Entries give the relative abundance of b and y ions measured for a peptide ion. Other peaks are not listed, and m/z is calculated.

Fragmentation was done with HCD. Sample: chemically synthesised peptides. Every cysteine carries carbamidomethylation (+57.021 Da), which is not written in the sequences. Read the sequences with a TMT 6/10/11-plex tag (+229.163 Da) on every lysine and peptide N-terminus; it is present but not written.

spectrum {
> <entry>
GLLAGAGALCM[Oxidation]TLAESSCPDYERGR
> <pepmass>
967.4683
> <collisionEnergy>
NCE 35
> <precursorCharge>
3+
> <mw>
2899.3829
#Mass	Rel. Int.	label
175.119	29	y1+
194.624	4	y3++
232.140	14	y2+
287.192	16	b1+
340.677	100	y5++
388.242	14	y3+
400.276	33	b2+
446.717	10	y7++
513.360	32	b3+
526.733	4	y8++
570.249	5	y9++
584.397	23	b4+
641.418	18	b5+
680.347	28	y5+
712.456	18	b6+
713.804	6	y12++
769.477	30	b7+
770.346	12	y13++
820.870	7	y14++
840.514	55	b8+
892.427	8	y7+
953.598	42	b9+
1113.629	17	b10+
1363.643	5	b24++
1426.602	5	y12+
}

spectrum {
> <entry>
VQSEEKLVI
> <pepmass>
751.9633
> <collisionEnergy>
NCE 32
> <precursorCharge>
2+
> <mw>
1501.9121
#Mass	Rel. Int.	label
231.170	2	y2+
329.239	26	b1+
457.297	12	b2+
544.329	3	b3+
580.340	23	b6++
636.882	65	b7++
673.372	8	b4+
686.416	100	b8++
701.512	8	y4+
802.414	8	b5+
830.555	6	y5+
959.597	4	y6+
1046.630	10	y7+
1174.688	15	y8+
}

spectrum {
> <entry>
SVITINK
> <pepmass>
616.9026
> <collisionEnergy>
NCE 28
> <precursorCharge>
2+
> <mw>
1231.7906
#Mass	Rel. Int.	label
317.202	48	b1+
376.276	28	y1+
416.271	100	b2+
490.319	71	y2+
529.355	78	b3+
603.403	34	y3+
630.402	53	b4+
704.450	89	y4+
743.486	38	b5+
817.534	71	y5+
857.529	22	b6+
916.603	30	y6+
}

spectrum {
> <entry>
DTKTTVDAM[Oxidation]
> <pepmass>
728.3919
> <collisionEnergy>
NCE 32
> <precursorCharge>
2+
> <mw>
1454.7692
#Mass	Rel. Int.	label
166.053	4	y1+
237.090	2	y2+
345.197	6	b1+
446.245	1	b2+
452.779	2	b4++
503.303	9	b5++
552.837	11	b6++
610.350	100	b7++
645.869	22	b8++
803.503	1	b3+
904.550	1	b4+
1005.598	1	b5+
1104.667	2	b6+
1111.587	1	y8+
1219.693	3	b7+
}

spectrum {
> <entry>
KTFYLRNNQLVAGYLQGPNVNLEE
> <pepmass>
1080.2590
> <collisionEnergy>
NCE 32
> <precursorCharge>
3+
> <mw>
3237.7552
#Mass	Rel. Int.	label
148.060	2	y1+
277.103	8	y2+
390.187	3	y3+
499.807	1	b4++
504.230	4	y4+
556.349	1	b5++
587.428	4	b1+
634.400	2	b6++
691.421	2	b7++
748.443	6	b8++
812.472	17	b9++
814.394	8	y7+
869.014	32	b10++
871.416	9	y8+
918.548	59	b11++
954.067	34	b12++
982.578	40	b13++
998.608	1	b4+
999.474	3	y9+
1064.109	71	b14++
1120.651	70	b15++
1184.681	100	b16++
1213.191	51	b17++
1318.739	22	b19++
1368.274	11	b20++
1425.295	8	b21++
}

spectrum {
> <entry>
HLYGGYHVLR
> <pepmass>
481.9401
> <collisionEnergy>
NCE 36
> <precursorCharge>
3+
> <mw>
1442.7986
#Mass	Rel. Int.	label
175.119	53	y1+
184.118	5	b1++
240.660	3	b2++
262.669	50	y4++
288.203	18	y2+
322.192	3	b3++
344.200	8	y5++
350.703	8	b4++
367.229	100	b1+
372.711	5	y6++
379.213	5	b5++
387.271	45	y3+
401.222	13	y7++
480.313	66	b2+
524.330	45	y4+
529.274	5	b7++
643.377	11	b3+
687.394	8	y5+
700.398	8	b4+
744.415	16	y6+
757.419	29	b5+
801.437	50	y7+
920.483	13	b6+
964.500	13	y8+
1077.584	3	y9+
}